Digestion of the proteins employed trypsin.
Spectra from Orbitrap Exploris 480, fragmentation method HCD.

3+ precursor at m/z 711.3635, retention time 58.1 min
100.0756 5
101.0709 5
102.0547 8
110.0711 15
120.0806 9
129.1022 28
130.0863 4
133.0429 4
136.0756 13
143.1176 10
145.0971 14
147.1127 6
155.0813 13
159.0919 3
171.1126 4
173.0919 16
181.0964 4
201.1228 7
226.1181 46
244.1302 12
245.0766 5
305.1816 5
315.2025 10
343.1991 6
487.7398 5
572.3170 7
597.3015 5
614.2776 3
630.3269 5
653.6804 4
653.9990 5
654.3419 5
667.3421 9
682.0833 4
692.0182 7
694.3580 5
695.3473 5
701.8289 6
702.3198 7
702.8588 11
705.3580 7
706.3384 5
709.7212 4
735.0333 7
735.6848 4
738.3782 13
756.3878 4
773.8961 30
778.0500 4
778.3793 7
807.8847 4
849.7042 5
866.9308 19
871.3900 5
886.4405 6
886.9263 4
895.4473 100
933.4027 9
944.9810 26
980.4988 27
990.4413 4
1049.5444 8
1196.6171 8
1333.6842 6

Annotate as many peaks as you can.
147.11	y1
305.18	y3
1049.54	y10
1196.62	y11
1333.68	y12
667.34	y12 2+
702.86	y13 2+
738.38	y14 2+
773.90	y15 2+
866.93	y16 2+
895.45	y17 2+
944.98	y18 2+
630.33	y18 3+
980.50	y19 2+
654.00	y19 3+
173.09	b2
244.13	b3
343.20	b4
129.10	y1-H2O
130.09	y1-NH3
886.44	y17-H2O 2+
886.93	y17-NH3 2+
155.08	b2-H2O
226.12	b3-H2O
145.10	a2
315.20	a4
705.36	prec-H2O 3+
143.12	int(AV-CO)
171.11	int(AV)
201.12	int(TV)
102.05	immonium E
110.07	immonium H
120.08	immonium F
159.09	immonium W

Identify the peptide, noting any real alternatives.
#1 ATAVGWAAAHFSAEKTVEGTK - 0.99